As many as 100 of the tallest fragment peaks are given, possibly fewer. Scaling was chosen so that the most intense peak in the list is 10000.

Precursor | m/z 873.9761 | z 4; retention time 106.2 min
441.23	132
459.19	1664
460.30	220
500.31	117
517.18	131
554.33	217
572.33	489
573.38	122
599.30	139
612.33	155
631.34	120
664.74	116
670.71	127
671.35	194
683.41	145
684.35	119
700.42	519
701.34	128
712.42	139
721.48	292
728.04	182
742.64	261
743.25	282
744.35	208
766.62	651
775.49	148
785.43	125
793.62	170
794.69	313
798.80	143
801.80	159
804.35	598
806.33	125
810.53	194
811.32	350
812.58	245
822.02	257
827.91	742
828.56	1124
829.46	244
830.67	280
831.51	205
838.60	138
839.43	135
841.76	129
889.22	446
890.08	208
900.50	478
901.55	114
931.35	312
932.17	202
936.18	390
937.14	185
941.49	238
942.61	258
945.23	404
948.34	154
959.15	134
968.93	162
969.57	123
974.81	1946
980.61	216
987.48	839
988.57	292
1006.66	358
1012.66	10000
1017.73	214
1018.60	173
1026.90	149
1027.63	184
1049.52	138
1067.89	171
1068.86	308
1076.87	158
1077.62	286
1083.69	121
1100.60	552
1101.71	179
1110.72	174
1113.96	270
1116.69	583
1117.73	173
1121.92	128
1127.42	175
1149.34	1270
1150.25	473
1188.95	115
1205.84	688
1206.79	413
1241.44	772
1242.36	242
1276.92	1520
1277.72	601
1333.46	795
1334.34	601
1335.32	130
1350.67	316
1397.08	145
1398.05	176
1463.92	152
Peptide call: ANVIKEGSDLTLVTYGAQVHEAIAAIQQLPNTK
Match confidence: almost certain, 99%
Other possibilities: none
Elemental formula: C154H254N42O50
Mass error: +3.7 ppm
Bonds covered: 11 of 32
From protein: Pyruvate dehydrogenase (Lipoamide) e1-beta chain (pdhB, Q601D8)
Observed mass: 3491.875 Da
Residues the ladder does not order: A1-T14, G16-V19, H20-A22, P30-K33
Marked peaks: 1012.66 y9; 974.81 b28³⁺; 459.19 y4; 1276.92 b25²⁺; 1149.34 b22²⁺; 828.56 y7; 1333.46 b26²⁺; 1205.84 b23²⁺; 700.42 y6; 572.33 y5; 945.23 y18²⁺; 721.48 b14²⁺; 829.46 y7 iso1; 941.49 y8; 460.30 y4 iso1; 554.33 y5-H2O; 980.61 b19²⁺; 701.34 y6 iso1; 573.38 y5 iso1

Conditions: Species in the dataset: Mesomycoplasma hyopneumoniae 232 and Mycoplasma feriruminatoris. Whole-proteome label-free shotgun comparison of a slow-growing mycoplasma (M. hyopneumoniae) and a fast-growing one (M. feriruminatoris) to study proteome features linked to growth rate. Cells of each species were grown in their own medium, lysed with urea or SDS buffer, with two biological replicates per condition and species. Recorded for this sample: strain: 232; material: cells; medium: Hayflick medium without glucose with 0.5% sodium pyruvate; time: 48 h growth. The digestion used trypsin. Spectra from LTQ Orbitrap Velos, fragmentation method CID. MS2 resolution: low (0.5 m/z tolerance).